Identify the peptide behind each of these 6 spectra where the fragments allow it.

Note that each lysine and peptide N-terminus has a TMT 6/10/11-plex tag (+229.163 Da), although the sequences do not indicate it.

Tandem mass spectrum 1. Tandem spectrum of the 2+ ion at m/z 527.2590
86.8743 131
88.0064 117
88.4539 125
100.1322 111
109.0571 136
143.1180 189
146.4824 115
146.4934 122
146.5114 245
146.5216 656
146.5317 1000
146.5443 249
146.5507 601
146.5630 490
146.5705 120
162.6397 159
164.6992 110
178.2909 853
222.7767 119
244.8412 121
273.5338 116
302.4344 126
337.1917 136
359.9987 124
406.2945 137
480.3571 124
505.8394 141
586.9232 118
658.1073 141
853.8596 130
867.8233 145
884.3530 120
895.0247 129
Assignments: no assignments
Call: no confident match

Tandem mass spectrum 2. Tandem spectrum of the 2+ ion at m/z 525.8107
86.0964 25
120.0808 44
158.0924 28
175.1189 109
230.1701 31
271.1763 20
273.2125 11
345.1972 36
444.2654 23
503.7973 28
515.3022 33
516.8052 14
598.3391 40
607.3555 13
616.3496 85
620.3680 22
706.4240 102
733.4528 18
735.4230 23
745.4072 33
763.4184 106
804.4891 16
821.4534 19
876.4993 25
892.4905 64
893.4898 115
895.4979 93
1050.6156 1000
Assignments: imm L/I (86.10), imm F (120.08), y1-NH3 (158.09), y1 (175.12), tag ion (230.17), y2-NH3 (271.18), b1 (345.20), b2 (444.27), b3 (515.30), parent-H2O++ (516.81), b4-H2O (598.34), y5 (607.36), b4 (616.35), y6 (706.42), a5 (735.42), b5-H2O (745.41), b5 (763.42), b6 (876.50), parent (1050.62)
Call: DVATFLR (prob. 90%)
Formula: C45[13C]4H80N11[15N]O13
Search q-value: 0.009

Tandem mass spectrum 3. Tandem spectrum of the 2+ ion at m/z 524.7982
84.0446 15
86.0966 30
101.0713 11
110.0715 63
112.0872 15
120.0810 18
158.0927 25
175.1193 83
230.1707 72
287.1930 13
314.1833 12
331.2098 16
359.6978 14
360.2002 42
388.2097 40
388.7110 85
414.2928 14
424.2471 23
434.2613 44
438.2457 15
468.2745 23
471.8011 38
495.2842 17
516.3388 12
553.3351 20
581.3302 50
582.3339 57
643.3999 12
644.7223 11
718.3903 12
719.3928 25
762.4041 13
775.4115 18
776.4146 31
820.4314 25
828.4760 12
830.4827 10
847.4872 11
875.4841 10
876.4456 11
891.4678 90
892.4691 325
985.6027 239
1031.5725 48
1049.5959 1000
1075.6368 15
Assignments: imm H (110.07), imm R-NH3 (112.09), imm F (120.08), y1-NH3 (158.09), y1 (175.12), tag ion (230.17), b1 (287.19), y3-NH3 (314.18), y3 (331.21), b4++ (359.70), b5++ (388.21), b2 (434.26), a3 (553.34), b3 (581.33), b4 (718.39), y6 (762.40), b5 (775.41)
Call: GFFHGVR (prob. 75%)

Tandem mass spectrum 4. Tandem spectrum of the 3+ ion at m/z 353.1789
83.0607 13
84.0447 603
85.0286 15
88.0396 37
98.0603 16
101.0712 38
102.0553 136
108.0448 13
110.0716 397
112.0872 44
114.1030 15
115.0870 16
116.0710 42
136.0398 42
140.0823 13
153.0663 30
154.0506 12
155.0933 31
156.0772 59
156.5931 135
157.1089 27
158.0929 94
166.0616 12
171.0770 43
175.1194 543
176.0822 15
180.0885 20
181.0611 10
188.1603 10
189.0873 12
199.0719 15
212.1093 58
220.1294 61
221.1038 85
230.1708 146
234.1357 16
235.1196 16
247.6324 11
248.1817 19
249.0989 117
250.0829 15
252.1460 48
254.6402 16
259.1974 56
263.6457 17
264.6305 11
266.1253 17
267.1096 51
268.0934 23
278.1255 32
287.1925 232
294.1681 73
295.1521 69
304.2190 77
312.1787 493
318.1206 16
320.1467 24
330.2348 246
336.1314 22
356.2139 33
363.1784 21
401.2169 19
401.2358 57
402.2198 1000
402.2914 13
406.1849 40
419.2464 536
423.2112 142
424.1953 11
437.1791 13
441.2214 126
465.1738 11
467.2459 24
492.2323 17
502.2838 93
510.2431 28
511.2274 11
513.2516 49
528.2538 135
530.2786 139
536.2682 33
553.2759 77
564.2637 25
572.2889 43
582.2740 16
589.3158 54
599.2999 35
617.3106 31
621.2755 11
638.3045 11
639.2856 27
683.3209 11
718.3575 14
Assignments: imm E-H2O (84.04), imm D (88.04), imm Q (101.07), imm E (102.06), imm H (110.07), imm R-NH3 (112.09), y2++ (156.59), y1-H2O (157.11), y1-NH3 (158.09), y1 (175.12), y3-H2O++ (212.11), tag ion (230.17), internal EH-H2O (249.10), a1 (259.20), y4++ (264.63), internal EH (267.11), b1 (287.19), y2-H2O (294.17), y2-NH3 (295.15), y2 (312.18), y5-NH3++ (320.15), b2 (402.22), y3-H2O (423.21), y3-NH3 (424.20), y3 (441.22), a3 (502.28), y4-H2O (510.24), y4-NH3 (511.23), b3-NH3 (513.25), y4 (528.25), b3 (530.28), a4 (589.32), b4-H2O (599.30), b4 (617.31), y5-H2O (638.30), y5-NH3 (639.29)
Call: GDQSEHR (prob. 90%)
Formula: C39[13C]4H69N14[15N]O16
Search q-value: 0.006
Species: Mus musculus

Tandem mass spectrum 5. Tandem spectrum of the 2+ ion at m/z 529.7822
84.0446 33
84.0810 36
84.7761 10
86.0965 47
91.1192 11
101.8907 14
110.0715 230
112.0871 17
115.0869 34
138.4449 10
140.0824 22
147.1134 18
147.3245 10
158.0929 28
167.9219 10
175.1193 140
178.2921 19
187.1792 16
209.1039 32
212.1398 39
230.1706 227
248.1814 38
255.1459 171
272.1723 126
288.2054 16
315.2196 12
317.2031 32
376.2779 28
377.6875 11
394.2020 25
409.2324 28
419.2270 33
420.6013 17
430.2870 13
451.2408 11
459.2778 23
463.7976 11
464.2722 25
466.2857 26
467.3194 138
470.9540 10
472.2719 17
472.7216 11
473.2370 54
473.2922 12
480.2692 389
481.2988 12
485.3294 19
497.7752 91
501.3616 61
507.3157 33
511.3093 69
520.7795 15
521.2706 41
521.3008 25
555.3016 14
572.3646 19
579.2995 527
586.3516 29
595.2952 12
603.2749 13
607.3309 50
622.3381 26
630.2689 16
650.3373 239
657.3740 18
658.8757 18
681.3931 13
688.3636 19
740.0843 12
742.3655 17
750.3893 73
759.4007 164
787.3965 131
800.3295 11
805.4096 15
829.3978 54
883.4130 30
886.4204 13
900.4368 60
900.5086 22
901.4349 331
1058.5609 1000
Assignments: imm H (110.07), imm R-NH3 (112.09), y1-NH3 (158.09), y1 (175.12), tag ion (230.17), y2-NH3 (255.15), y2 (272.17), b1 (317.20), b5++ (394.20), y3 (409.23), b2 (464.27), y4 (480.27), parent-H2O++ (520.78), parent-NH3++ (521.27), b3 (579.30), y5 (595.30), a4 (622.34), b4 (650.34), y6 (742.37), a5 (759.40), b5 (787.40), parent (1058.56)
Call: SFDAHPR (prob. 85%)
Formula: C44[13C]4H72N13[15N]O13
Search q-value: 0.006

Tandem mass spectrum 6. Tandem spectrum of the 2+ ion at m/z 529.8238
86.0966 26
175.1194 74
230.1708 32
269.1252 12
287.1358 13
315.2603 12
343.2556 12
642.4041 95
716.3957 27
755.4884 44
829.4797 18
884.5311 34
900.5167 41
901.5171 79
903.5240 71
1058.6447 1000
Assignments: no assignments
Call: no confident match

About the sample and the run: The biological material was derived from Mus musculus. This study develops SICyLIA-TMT, which labels reduced and reversibly oxidized cysteines with light and heavy iodoacetamide and multiplexes samples with TMT, to quantify cysteine oxidation and protein levels together. This part measures liver tissue from leptin-deficient obese ob/ob mice and lean wild-type mice without a carrier channel, with all samples mixed in one TMT set. The sample: strain: C57BL/6J background; material: liver; tmt channels: wild type and ob/ob mouse livers. Protease used: trypsin. Tandem mass spectra were obtained on Orbitrap Fusion Lumos. Where isotope peaks gave a fragment's charge, it was converted to its singly charged m/z.